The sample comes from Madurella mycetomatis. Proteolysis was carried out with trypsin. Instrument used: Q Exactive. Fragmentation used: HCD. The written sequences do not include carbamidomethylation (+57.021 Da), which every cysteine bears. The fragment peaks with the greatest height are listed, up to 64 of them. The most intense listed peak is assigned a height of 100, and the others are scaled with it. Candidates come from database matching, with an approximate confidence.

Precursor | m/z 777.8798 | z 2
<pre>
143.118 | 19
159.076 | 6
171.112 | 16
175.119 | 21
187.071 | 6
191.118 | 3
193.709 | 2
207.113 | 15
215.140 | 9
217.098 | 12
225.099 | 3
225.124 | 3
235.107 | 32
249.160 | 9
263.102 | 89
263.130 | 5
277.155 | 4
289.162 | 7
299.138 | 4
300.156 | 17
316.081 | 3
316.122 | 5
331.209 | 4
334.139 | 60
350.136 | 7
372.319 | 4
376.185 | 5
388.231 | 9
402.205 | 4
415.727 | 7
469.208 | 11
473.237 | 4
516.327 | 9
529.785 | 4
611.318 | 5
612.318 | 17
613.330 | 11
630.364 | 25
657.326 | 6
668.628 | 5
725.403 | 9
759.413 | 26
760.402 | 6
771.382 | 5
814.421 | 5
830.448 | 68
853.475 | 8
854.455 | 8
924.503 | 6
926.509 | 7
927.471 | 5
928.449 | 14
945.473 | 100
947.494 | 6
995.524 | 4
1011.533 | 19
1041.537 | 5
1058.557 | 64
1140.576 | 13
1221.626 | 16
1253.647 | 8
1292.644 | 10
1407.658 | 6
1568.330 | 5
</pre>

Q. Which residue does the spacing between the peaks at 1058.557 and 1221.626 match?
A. Difference 163.069, in line with tyrosine (Y) (residue mass 163.063).

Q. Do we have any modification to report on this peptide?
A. No, there is none to report.

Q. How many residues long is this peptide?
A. Peptide length = 13 residues.

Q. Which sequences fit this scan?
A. FDAYLDAENKVNR (almost certain)

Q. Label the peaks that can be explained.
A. y8 945.473; b2 263.102; y7 830.448; y9 1058.557; b3 334.139; a2 235.107; y6 759.413; y5 630.364; y1 175.119; int. LDA 300.156; y10 1221.626; y8-NH3 928.449; y5-NH3 613.330; y11 1292.644; int. YL-CO 249.160; y3 388.231; y4 516.327; int. DAY 350.136; y2 289.162; y7^2 415.727; int. DA 187.071; y12 1407.658; int. DA-CO 159.076; y9-NH3 1041.537; y10^2 611.318; y8-H2O 927.471; y8^2 473.237; y9^2 529.785; int. YL 277.155